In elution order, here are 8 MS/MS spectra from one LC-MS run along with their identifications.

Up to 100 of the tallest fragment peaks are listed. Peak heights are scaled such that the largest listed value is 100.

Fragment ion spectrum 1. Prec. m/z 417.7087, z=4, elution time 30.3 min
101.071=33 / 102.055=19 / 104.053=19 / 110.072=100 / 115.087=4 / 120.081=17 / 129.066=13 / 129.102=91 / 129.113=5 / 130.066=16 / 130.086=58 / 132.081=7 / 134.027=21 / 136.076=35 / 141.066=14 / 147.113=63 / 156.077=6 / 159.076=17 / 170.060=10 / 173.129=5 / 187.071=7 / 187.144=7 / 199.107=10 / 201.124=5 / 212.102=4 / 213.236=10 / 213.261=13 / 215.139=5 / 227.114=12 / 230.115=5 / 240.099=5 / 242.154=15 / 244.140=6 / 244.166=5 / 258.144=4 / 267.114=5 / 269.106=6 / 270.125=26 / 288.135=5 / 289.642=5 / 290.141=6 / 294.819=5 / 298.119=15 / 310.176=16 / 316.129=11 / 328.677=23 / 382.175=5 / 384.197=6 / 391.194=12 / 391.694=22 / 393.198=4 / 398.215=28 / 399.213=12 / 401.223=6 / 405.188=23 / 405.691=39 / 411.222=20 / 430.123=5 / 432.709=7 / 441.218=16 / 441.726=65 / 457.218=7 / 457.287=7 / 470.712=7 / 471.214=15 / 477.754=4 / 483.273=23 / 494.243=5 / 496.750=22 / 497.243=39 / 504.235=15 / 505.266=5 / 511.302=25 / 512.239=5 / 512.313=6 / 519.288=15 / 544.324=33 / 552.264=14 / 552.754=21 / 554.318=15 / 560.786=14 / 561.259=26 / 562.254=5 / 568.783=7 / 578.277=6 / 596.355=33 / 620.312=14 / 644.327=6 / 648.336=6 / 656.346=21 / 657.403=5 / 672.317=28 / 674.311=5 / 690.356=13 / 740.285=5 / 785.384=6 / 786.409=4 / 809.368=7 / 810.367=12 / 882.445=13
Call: EWLTQQPEHSREK
Confidence: high
Other possibilities: none in contention
PTMs: none; Chemical formula: C72H110N22O24; Explained intensity: 41%; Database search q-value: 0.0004
Fragment assignments: 110.072 H immonium, 129.102 y1-H2O, 441.726 y7++, 147.113 y1, 130.086 y1-NH3, 497.243 y8-NH3++, 101.071 Q immonium, 328.677 y5++, 496.750 y8-H2O++, 656.346 y5, 102.055 a1, 130.066 y2-NH3++, 298.119 b2-H2O, 519.288 y4, 620.312 y10++, 882.445 y7, 316.129 b2, 785.384 y6, 384.197 y6-H2O++, 294.819 y7+++, 288.135 a2, 129.113 R immonium, 258.144 y2-H2O, 393.198 y6++

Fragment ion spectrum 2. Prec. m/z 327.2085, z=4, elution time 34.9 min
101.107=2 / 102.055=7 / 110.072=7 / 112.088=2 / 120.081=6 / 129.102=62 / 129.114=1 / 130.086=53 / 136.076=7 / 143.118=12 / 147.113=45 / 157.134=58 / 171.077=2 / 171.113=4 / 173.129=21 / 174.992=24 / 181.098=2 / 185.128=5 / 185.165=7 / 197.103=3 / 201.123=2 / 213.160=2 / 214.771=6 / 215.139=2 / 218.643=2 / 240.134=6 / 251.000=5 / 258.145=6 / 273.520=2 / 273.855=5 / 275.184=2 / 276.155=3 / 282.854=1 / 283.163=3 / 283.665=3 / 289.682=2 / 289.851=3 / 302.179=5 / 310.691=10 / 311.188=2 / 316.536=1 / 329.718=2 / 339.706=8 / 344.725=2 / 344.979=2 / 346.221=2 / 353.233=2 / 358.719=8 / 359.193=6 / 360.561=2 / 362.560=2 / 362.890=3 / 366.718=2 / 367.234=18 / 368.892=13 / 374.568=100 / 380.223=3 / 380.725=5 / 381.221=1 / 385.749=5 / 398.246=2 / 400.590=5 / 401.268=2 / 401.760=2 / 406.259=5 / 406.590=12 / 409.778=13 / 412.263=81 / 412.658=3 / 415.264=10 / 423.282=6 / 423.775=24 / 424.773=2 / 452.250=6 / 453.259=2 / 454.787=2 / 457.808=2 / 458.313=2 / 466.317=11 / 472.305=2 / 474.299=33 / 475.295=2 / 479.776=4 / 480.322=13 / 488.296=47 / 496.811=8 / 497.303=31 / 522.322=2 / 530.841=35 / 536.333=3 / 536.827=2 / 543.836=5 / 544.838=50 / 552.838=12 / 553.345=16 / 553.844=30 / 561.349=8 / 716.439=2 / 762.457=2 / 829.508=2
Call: ALGRLHRLLEK
Confidence: fairly high
Other possibilities: none in contention
PTMs: none; Chemical formula: C58H104N20O14; Explained intensity: 44%; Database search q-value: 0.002
Fragment assignments: 374.568 y9+++, 412.263 y10+++, 129.102 y1-H2O, 157.134 a2, 130.086 y1-NH3, 147.113 y1, 553.345 y9-NH3++ isotope, 552.838 y9-NH3++, 561.349 y9++, 102.055 E immonium, 110.072 H immonium, 258.145 y2-H2O, 185.128 b2, 276.155 y2, 112.088 R-NH3 immonium, 398.246 b4, 454.787 y7++, 329.718 y5++, 101.107 K immonium, 381.221 b4-NH3, 129.114 R immonium

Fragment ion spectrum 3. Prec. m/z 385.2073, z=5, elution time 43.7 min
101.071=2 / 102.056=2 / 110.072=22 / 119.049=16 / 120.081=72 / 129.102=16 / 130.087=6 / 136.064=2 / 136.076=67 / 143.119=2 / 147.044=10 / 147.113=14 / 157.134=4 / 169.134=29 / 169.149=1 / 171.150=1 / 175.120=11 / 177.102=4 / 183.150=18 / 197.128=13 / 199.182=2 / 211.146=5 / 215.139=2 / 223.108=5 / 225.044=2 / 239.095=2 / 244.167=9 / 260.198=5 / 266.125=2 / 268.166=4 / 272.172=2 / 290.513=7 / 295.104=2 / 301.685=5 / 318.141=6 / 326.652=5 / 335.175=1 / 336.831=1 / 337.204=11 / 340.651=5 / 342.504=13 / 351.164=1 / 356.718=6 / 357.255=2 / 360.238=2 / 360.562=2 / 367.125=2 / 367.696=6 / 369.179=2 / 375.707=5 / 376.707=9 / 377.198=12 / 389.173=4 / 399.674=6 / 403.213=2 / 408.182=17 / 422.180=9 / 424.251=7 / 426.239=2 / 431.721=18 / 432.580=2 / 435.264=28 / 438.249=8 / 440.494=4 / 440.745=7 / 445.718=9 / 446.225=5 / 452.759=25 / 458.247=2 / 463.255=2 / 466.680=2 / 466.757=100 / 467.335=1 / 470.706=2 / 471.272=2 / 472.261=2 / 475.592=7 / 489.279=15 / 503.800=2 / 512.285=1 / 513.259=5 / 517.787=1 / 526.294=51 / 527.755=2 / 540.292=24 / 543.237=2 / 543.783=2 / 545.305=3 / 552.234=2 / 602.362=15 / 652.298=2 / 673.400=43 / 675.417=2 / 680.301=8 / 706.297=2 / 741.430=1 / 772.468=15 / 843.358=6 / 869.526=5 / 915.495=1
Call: YGAHNYHPLPVALERGK
Confidence: high
Other possibilities: none in contention
PTMs: none; Chemical formula: C88H132N26O23; Explained intensity: 32%; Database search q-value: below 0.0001
Fragment assignments: 136.076 Y immonium, 673.400 y6, 435.264 y8++, 110.072 H immonium, 129.102 y1-H2O, 602.362 y5, 772.468 y7, 489.279 y4, 147.113 y1, 337.204 y6++, 422.180 b7++, 290.513 y8+++, 130.087 y1-NH3, 843.358 b7, 301.685 y5++, 869.526 y8, 268.166 internal PVA, 360.238 y3, 543.237 b5, 471.272 y4-H2O, 102.056 E immonium, 266.125 internal GAH, 360.562 y10+++, 706.297 b6, 470.706 b8++, 552.234 internal HNYH

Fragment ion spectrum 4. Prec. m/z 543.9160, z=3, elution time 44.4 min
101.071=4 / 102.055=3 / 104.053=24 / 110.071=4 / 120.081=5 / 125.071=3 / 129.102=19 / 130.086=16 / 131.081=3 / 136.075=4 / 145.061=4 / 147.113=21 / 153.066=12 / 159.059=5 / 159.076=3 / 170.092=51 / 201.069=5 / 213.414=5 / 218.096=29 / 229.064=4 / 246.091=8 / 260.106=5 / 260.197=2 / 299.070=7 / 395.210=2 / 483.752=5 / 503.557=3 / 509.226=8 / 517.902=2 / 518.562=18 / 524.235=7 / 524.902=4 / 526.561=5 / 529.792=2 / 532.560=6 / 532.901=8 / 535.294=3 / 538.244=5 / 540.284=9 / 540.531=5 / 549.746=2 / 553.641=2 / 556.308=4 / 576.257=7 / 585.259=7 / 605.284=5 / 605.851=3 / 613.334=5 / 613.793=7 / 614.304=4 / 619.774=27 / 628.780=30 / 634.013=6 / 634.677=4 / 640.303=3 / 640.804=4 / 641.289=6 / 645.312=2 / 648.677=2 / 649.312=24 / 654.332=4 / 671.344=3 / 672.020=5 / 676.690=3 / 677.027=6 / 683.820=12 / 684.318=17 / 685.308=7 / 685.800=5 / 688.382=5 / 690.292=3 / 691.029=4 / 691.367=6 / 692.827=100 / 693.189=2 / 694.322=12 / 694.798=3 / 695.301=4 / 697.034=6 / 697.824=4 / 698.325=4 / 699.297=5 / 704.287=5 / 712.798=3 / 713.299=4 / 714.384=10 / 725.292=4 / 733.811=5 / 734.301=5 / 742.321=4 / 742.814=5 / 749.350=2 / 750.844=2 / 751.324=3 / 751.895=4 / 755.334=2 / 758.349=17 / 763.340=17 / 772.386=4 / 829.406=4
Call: NMSAMERFRNMDK
Confidence: high
Other possibilities: none in contention
PTMs: none; Chemical formula: C65H108N22O21S3; Explained intensity: 42%; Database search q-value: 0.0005
Fragment assignments: 692.827 y11++, 218.096 a2, 104.053 M immonium, 649.312 y10++, 147.113 y1, 129.102 y1-H2O, 758.349 y12++, 684.318 y11-NH3++, 130.086 y1-NH3, 683.820 y11-H2O++, 246.091 b2, 613.793 y9++, 120.081 F immonium, 538.244 p-NH3+++, 605.284 y9-NH3++, 483.752 y7++, 742.321 b12++, 229.064 b2-NH3, 640.804 y10-NH3++, 640.303 y10-H2O++, 102.055 E immonium, 749.350 y12-H2O++, 645.312 y5-H2O

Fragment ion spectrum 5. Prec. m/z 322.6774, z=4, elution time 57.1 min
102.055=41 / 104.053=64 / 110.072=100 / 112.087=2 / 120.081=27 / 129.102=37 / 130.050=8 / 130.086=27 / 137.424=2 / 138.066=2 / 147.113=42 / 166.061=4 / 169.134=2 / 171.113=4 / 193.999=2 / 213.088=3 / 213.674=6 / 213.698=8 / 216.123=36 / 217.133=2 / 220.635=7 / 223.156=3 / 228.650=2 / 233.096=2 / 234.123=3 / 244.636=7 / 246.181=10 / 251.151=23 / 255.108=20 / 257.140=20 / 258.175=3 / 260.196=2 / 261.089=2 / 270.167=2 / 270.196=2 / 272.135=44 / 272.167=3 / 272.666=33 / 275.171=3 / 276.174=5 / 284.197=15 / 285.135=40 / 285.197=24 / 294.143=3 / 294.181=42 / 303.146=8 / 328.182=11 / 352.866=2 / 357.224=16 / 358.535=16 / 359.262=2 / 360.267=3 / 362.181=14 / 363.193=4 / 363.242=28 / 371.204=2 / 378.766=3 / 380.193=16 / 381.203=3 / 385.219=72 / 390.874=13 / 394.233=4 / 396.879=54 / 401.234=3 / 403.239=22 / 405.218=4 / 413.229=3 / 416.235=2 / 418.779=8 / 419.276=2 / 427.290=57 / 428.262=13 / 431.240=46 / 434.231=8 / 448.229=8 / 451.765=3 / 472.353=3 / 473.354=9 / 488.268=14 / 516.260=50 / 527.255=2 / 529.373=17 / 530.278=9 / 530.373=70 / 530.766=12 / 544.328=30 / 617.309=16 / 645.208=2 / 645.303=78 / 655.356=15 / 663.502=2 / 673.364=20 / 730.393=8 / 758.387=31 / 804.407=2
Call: VDRLMELHFK
Confidence: high
Other possibilities: none in contention
PTMs: none; Chemical formula: C58H94N16O15S; Explained intensity: 52%; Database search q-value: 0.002
Fragment assignments: 110.072 H immonium, 385.219 internal DRL, 104.053 M immonium, 396.879 y9+++, 516.260 internal DRLM, 431.240 y3, 147.113 y1, 294.181 y2, 102.055 E immonium, 129.102 y1-H2O, 216.123 y3++, 272.666 y4++, 544.328 y4, 130.086 y1-NH3, 120.081 F immonium, 673.364 y5, 358.535 y8+++, 380.193 internal ELH, 655.356 y5-H2O, 362.181 internal ELH-H2O, 328.182 y5-H2O++, 530.278 internal RLME, 401.234 internal RLM, 381.203 b9+++, 413.229 y3-H2O, 804.407 y6, 371.204 b3, 112.087 R-NH3 immonium

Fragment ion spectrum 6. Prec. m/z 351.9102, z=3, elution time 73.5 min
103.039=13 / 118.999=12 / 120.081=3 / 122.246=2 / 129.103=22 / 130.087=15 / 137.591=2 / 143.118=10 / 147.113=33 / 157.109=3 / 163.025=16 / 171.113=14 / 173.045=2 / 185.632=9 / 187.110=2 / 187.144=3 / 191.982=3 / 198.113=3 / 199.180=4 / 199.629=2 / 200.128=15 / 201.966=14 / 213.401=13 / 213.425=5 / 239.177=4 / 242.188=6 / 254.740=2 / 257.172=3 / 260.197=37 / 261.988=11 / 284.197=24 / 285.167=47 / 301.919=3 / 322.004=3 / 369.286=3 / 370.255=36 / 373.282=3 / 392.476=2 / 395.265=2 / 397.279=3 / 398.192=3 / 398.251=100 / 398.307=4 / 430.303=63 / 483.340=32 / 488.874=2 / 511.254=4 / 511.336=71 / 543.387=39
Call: RQLLIGLLK
Confidence: high
Other possibilities: none in contention
PTMs: none; Chemical formula: C49H92N14O11; Explained intensity: 77%; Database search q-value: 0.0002
Fragment assignments: 398.251 b3, 511.336 b4, 430.303 y4, 285.167 b2, 543.387 y5, 260.197 y2, 370.255 a3, 147.113 y1, 483.340 a4, 284.197 internal LIG, 129.103 y1-H2O, 130.087 y1-NH3, 171.113 internal IG, 143.118 internal IG-CO, 242.188 y2-H2O, 257.172 a2, 373.282 y3, 397.279 internal LLIG, 187.144 y3++, 199.629 b3++

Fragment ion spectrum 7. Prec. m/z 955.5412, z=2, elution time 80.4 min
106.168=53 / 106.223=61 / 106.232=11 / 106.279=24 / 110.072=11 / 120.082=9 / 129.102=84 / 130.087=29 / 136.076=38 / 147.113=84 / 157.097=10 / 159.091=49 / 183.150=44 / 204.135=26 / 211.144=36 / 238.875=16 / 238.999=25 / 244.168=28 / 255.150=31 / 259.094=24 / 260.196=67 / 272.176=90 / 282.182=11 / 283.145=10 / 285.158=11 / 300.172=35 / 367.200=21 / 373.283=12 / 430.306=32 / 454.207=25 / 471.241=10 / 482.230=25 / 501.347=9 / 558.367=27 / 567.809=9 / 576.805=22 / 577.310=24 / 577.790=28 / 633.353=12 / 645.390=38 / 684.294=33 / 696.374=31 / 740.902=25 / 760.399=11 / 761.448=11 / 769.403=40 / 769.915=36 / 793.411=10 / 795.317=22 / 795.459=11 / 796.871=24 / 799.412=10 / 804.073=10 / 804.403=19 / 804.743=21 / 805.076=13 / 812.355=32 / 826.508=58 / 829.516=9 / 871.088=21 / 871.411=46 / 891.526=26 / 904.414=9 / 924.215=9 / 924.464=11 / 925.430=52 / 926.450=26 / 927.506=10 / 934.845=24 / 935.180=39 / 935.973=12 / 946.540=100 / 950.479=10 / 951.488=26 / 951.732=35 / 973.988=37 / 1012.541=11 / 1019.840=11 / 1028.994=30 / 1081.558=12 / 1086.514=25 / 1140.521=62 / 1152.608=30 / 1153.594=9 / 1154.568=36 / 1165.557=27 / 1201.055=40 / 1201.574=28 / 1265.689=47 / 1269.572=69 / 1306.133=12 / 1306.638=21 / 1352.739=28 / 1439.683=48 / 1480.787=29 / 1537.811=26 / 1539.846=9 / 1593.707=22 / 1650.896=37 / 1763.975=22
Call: EELPRAVGTQALSGAGLLK
Confidence: high
Other possibilities: none in contention
PTMs: none; Chemical formula: C83H144N24O27; Explained intensity: 35%; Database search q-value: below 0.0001
Fragment assignments: 946.540 p-H2O++, 147.113 y1, 129.102 y1-H2O, 260.196 y2, 826.508 y17++, 1265.689 b12, 769.403 b16++, 645.390 y7, 1650.896 b17, 430.306 y4, 696.374 b6, 1152.608 b11, 1480.787 b15, 130.087 y1-NH3, 1352.739 b13, 558.367 y6, 1537.811 b16, 740.902 b15++, 259.094 b2, 577.310 b11++ isotope, 1763.975 b18, 576.805 b11++, 633.353 b12++, 1081.558 b10, 373.283 y3, 760.399 b16-H2O++, 761.448 y16-NH3++, 567.809 b11-H2O++, 829.516 y9, 501.347 y5

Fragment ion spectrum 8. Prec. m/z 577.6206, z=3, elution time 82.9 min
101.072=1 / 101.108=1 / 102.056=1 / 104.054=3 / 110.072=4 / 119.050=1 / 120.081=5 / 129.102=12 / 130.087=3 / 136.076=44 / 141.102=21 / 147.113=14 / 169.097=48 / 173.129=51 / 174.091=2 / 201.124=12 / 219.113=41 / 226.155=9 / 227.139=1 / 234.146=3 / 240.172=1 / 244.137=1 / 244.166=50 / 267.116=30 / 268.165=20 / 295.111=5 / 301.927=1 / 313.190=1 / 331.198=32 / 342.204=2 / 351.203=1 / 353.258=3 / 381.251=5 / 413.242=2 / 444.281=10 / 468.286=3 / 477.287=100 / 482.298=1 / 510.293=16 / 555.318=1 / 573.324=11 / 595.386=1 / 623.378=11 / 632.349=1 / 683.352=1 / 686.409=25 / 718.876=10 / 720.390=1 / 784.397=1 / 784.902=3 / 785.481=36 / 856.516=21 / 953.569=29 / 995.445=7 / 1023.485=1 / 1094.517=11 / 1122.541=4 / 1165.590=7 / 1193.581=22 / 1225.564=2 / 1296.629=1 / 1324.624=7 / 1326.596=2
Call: YMACCLLYRGDVVPK
Confidence: fairly high
Other possibilities: none in contention
PTMs: none; Chemical formula: C77H123N19O20S3; Explained intensity: 24%; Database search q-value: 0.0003
Fragment assignments: 244.166 y2, 136.076 Y immonium, 267.116 a2, 147.113 y1, 129.102 y1-H2O, 718.876 y13++, 226.155 y2-H2O, 295.111 b2, 130.087 y1-NH3, 104.054 M immonium, 101.108 K immonium, 784.397 y14++, 683.352 y12++, 227.139 y2-NH3
Looks chimeric with: SIPAVLEIPSK, charge 2, m/z 577.35; its peaks: 201.124 b2, 234.146 y2, 331.198 y3, 444.281 y4, 573.324 y5, 686.409 y6, 785.481 y7, 856.516 y8, 953.569 y9

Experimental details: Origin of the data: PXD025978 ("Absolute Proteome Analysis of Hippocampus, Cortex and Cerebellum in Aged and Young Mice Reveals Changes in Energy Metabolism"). The biological material was derived from Mus musculus. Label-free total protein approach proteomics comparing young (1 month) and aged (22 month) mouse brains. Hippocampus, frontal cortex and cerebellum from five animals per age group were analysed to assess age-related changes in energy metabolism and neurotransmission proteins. Conditions of this sample: strain: C57BL/10J; extract: SDS lysate, MED FASP LysC and trypsin digest. Protease: trypsin. Mass spectrometer: Q Exactive HF. Fragmentation method: HCD.